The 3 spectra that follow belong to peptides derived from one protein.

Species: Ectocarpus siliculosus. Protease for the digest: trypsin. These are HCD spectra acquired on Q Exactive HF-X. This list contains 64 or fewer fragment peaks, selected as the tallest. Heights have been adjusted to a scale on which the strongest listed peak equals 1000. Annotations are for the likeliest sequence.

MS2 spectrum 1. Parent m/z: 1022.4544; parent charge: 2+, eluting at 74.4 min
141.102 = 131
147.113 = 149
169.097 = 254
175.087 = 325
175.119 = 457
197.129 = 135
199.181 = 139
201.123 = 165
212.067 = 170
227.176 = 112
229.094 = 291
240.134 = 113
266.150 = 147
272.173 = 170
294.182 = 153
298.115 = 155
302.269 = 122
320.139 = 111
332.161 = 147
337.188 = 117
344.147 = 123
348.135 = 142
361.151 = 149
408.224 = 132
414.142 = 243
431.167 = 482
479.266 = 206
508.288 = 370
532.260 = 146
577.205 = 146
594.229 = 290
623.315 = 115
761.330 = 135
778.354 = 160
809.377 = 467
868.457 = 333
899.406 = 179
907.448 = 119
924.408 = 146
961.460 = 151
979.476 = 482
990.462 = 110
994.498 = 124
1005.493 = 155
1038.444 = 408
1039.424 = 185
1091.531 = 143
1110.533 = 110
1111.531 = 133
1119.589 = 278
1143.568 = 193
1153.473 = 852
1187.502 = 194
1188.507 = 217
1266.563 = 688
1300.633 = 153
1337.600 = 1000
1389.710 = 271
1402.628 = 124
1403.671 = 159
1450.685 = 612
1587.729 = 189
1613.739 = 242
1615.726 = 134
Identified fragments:
ion	m/z
y12	1337.600
y10	1153.473
y11	1266.563
y13	1450.685
b3	431.167
y7	809.377
y1	175.119
y9	1038.444
y4	508.288
b2	229.094
b4	594.229
b3-17	414.142
y14	1613.739
y15-18^2	899.406
b2-17	212.067
b6	778.354
b4-17	577.205
y8	924.408
b6-17	761.330
y5	623.315
Assignment: NNW[Oxidation]YLAIDNDGEDSFVR
Match confidence: strong, 90%

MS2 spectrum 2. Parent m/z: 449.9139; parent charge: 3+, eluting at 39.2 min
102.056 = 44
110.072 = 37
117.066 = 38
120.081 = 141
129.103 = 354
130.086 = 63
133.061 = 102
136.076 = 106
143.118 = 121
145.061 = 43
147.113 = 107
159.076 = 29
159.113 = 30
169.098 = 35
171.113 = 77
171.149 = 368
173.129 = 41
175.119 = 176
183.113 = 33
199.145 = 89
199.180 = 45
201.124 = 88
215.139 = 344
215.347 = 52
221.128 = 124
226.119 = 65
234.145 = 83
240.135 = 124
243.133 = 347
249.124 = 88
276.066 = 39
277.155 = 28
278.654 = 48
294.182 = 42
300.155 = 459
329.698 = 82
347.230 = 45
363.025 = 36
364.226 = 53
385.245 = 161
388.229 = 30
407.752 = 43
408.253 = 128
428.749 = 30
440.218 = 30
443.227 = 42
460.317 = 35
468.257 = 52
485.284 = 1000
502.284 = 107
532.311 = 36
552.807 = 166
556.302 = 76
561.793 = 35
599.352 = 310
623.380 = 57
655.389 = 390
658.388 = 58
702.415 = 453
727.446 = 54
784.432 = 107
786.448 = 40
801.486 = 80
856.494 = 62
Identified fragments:
ion	m/z
y5	599.352
y1	175.119
y9^2	552.807
immonium F	120.081
y8^2	502.284
b3-18	226.119
y7	856.494
y6	727.446
y6^2	364.226
immonium E	102.056
b2	145.061
a2	117.066
y7^2	428.749
Assignment: GSVTFEKPEVVR
Match confidence: very strong, 99%

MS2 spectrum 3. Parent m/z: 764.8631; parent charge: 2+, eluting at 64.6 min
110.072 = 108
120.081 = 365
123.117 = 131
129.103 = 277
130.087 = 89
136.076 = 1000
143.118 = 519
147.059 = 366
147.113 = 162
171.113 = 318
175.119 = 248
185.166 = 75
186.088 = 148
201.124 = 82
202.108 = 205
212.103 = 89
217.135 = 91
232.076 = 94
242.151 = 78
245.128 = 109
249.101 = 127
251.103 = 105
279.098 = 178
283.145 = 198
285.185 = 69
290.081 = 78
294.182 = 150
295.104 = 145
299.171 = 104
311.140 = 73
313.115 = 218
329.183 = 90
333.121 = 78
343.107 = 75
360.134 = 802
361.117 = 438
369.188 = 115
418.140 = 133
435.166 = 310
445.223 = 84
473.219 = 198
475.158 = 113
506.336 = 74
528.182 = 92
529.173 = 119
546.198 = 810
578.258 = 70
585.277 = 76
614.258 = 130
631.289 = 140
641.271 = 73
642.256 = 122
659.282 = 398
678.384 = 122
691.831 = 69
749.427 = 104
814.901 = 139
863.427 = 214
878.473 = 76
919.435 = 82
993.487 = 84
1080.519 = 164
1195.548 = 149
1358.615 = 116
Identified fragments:
ion	m/z
immonium Y	136.076
a2	143.118
immonium F	120.081
b2	171.113
y1-18	129.103
y10	1080.519
y1	147.113
y2	294.182
y11	1195.548
y6	678.384
y12	1358.615
y7	749.427
y1-17	130.087
y9	993.487
y8	878.473
y4	506.336
Assignment: AVYDSDQ[Deamidated]AGDLVFK
Match confidence: very strong, 99%

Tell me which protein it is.
Uncharacterized protein (Esi_0115_0034, D7FHY2).

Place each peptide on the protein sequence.
NNWYLAIDNDGEDSFVR (184-200), AVYDSDQAGDLVFK (278-291), GSVTFEKPEVVR (340-351).

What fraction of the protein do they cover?
43 out of 396 residues (11%).